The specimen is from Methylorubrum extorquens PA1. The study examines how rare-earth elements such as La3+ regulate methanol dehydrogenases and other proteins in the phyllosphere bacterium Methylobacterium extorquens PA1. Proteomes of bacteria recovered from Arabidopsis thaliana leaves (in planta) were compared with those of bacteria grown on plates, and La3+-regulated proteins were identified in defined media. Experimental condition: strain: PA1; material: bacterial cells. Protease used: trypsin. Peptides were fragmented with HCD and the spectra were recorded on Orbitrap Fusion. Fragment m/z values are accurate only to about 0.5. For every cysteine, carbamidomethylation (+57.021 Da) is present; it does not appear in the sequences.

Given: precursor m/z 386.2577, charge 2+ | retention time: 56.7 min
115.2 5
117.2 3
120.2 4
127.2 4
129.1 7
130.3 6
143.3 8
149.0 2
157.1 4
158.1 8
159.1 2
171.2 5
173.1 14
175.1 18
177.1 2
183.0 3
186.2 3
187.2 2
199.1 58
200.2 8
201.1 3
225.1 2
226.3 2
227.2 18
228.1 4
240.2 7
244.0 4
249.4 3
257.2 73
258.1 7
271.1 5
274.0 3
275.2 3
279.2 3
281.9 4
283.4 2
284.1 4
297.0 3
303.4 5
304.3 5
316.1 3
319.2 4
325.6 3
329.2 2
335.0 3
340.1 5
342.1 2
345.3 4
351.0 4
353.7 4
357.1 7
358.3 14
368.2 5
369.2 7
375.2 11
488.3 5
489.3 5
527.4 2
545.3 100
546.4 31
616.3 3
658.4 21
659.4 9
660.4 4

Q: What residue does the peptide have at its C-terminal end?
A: Arginine, R.

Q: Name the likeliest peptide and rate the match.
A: ILGISIR (0.95) / LIGLSLR (0.05)
Leucine and isoleucine cannot be told apart here.

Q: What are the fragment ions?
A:
m/z 175.1: y1 +R
m/z 375.2: y3 +SI
m/z 488.3: y4 +I
m/z 545.3: y5 +G
m/z 658.4: y6 +L
m/z 227.2: b2 +IL
m/z 284.1: b3 +G
m/z 157.1: y1-H2O
m/z 158.1: y1-NH3
m/z 358.3: y3-NH3
m/z 527.4: y5-H2O
m/z 199.1: a2
m/z 546.4: y5 M+1
m/z 659.4: y6 M+1

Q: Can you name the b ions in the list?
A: b2 and b3.

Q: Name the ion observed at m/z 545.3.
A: m/z 545.3 is identified as y5, representing the last 5 residues (GISIR), charge 1+.